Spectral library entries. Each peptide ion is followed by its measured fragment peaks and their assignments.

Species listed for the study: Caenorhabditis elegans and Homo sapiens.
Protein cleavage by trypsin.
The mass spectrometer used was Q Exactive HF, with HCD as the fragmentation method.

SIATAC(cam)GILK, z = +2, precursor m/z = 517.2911
[72.0815]=15
[74.0608]=4 (imm T)
[84.0451]=8
[84.0814]=13 (imm K-NH3)
[86.0971]=76 (imm L/I)
[87.0558]=6
[88.0400]=5
[101.0716]=4
[102.0555]=12
[110.0717]=10
[120.0810]=22
[128.1071]=4
[129.0661]=4
[129.1024]=19 (y(1)-H2O)
[130.0866]=14 (y(1)-NH3)
[136.0759]=13
[141.1022]=8
[143.1181]=6 (internal GI-CO)
[145.0974]=3 (internal AT-CO)
[147.1128]=25 (y(1))
[155.0813]=8 (internal AT-H2O)
[155.1178]=12
[157.1333]=4
[171.1128]=6 (internal GI)
[173.0928]=16 (internal AT)
[173.1286]=100 (a(2))
[175.1189]=10
[179.1178]=3
[181.0978]=3
[183.1128]=14 (b(2)-H2O)
[185.0924]=3
[187.1081]=4
[199.1084]=5
[200.1396]=69
[201.0891]=7
[201.1235]=35 (b(2))
[215.1391]=3
[217.1335]=8
[227.1024]=3
[228.1346]=10
[245.1297]=6
[258.1449]=4
[260.1966]=8 (y(2))
[272.1643]=4 (b(3))
[303.2047]=5
[331.1437]=4 (internal C(cam)GI)
[374.1732]=8
[402.1794]=3 (internal AC(cam)GI)
[403.2088]=10
[430.3031]=4 (y(4))
[432.2464]=6
[487.2673]=6
[503.2195]=5
[556.2567]=3
[560.2370]=4
[561.2938]=5
[590.3342]=5 (y(5))
[631.3070]=4
[661.3749]=6 (y(6))
[692.3242]=4
[708.3601]=8
[762.4269]=6 (y(7))
[805.4120]=19
[833.4561]=19 (y(8))
Estimated probability: 99%